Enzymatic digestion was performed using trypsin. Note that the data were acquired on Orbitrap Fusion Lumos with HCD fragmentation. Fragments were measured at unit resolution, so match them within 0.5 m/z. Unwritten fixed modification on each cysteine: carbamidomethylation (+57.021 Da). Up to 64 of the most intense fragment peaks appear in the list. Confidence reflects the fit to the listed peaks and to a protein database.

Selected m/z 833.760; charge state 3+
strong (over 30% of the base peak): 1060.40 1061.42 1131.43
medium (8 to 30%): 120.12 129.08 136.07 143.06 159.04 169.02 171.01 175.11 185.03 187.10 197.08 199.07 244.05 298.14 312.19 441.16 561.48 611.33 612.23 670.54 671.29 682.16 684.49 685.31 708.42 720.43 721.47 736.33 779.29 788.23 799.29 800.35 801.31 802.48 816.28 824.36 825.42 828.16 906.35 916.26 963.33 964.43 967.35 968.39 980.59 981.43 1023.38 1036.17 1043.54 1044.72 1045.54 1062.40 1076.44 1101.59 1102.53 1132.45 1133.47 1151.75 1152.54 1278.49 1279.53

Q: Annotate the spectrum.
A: 175.11 is y1 +R, 736.33 is y6, 906.35 is y8 +AV, 963.33 is y9 +G, 1060.40 is y10 +P, 1131.43 is y11 +A, 1278.49 is y12 +F, 708.42 is y13²⁺ +H, 801.31 is y15²⁺ +SV, 980.59 is y19²⁺, 1101.59 is y21²⁺ +LE, 197.08 is b2 +VP, 298.14 is b3 +T, 799.29 is b8, 611.33 is b12²⁺, 720.43 is b14²⁺ +FA, 967.35 is b10-H2O, 788.23 is b16-H2O²⁺, 169.02 is a2, 136.07 is imm(Y), 964.43 is y9 iso1, 1061.42 is y10 iso1, 1132.45 is y11 iso1, 1279.53 is y12 iso1

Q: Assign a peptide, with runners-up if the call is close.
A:
1. VPTLEGSDVSVHFAPGAVYVNNAR - 99%

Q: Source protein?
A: FAS1 domain-containing protein (A0A913XT28), residues 265 to 288.

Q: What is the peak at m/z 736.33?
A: The peak at m/z 736.33 is the ion y6, which here means the last 6 residues (YVNNAR), charge 1+.

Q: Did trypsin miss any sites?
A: Zero.

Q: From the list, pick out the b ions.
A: b2, b3, b8, b12 and b14.